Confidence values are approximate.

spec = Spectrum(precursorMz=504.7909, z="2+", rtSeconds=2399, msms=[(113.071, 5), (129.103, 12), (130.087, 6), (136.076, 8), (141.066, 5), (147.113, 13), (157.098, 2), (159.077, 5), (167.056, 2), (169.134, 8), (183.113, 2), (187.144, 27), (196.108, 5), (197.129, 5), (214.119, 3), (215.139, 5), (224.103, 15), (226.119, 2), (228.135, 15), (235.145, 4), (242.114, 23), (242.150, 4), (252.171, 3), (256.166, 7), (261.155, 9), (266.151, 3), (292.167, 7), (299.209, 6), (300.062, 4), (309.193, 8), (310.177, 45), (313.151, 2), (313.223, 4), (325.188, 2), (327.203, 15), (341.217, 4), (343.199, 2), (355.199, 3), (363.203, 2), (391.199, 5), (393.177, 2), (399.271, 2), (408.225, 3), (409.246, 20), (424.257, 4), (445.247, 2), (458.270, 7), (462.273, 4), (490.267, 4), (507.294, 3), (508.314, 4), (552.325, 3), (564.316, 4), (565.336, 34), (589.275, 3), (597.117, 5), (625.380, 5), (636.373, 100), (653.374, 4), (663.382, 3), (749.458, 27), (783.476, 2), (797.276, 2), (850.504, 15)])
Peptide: GTTIAGVVYK (prob. 99%)
Modified residues: none
Monoisotopic mass: 1007.5651 Da
Explained intensity: 72%
Bonds covered: 8 of 9
Measured neutral mass: 1007.567 Da
Order not fixed by the main ion series: G1-T2
Assigned peaks: {"y1-H2O": 129.103, "y1-NH3": 130.087, "imm(Y)": 136.076, "b2-H2O": 141.066, "y1": 147.113, "GV internal": 157.098, "b2": 159.077, "TI-CO internal": 187.144, "TI-H2O internal": 197.129, "TI internal": 215.139, "AGV internal": 228.135, "b3-H2O": 242.114, "IAG internal": 242.150, "GVV internal": 256.166, "y2-H2O": 292.167, "y2": 310.177, "AGVV internal": 327.203, "IAGV internal": 341.217, "TIAG internal": 343.199, "b4-H2O": 355.199, "y3": 409.246, "y4": 508.314, "y5": 565.336, "y6": 636.373, "y7": 749.458, "y8": 850.504}

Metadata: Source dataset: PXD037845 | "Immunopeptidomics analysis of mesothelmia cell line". Origin (species): Homo sapiens. Which protease was used? None; the peptides were measured undigested. For these measurements the instrument was Orbitrap Fusion.